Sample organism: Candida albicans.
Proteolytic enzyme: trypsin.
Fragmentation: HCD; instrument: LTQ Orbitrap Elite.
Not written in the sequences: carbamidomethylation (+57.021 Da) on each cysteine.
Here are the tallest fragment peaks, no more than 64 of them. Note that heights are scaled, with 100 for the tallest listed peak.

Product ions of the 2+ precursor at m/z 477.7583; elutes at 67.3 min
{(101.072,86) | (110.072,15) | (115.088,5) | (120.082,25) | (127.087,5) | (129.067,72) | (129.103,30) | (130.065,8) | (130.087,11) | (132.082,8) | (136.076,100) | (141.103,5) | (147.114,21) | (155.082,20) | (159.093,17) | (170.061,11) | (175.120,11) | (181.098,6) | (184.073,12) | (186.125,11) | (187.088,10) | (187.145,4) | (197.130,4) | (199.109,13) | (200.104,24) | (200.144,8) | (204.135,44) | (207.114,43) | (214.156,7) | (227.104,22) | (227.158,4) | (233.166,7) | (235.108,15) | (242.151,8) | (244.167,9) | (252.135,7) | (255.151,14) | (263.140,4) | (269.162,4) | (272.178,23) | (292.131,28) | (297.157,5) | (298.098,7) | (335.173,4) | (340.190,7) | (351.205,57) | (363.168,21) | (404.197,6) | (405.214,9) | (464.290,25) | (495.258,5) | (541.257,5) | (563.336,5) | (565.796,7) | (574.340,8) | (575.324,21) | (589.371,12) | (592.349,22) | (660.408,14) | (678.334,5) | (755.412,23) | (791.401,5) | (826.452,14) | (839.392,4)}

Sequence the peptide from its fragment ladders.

From precursor m/z 477.7583 and charge 2+, the neutral mass comes to 953.502 Da.

Stepping through the y ions from the C-terminus, beginning from water plus a proton (19.018):
y1 147.114: +128.096 = K
y2 204.135: +57.021 = G
y3 351.205: +147.070 = F
y4 464.290: +113.085 = L/I
y5 592.349: +128.059 = Q
y6 755.412: +163.063 = Y
y7 826.452: +71.040 = A
Final y -> MH+: 128.06 = a gap that may be Q, or A + G (this step gives no order)

b fragments, read from the N-terminus, starting with one proton (1.007):
b? 129.067: +128.060 = a gap that may be Q, or A + G (this step gives no order)
b? 200.104: +71.037 = A
b? 363.168: +163.064 = Y

Sequence with mass gaps: [gap 128.060]AYQLFGK. Mass does not tell L from I, so L stands for either.

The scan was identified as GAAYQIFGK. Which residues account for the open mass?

128.060 = GA (calculated 128.059)
Peptide mass: 953.497 Da (calculated).

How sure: secure, 99%
Ions assigned: a2 = 101.072; F immonium = 120.082; b2 = 129.067; y1-H2O = 129.103; y1-NH3 = 130.087; Y immonium = 136.076; y1 = 147.114; y2-H2O = 186.125; b3 = 200.104; y2 = 204.135; int. AY-CO = 207.114; int. QI-CO = 214.156; int. AY = 235.108; int. QI = 242.151; int. YQ = 292.131; a4 = 335.173; y3 = 351.205; b4 = 363.168; y7-NH3++ = 405.214; y4 = 464.290; y5-NH3 = 575.324; y5 = 592.349; y6 = 755.412; y7 = 826.452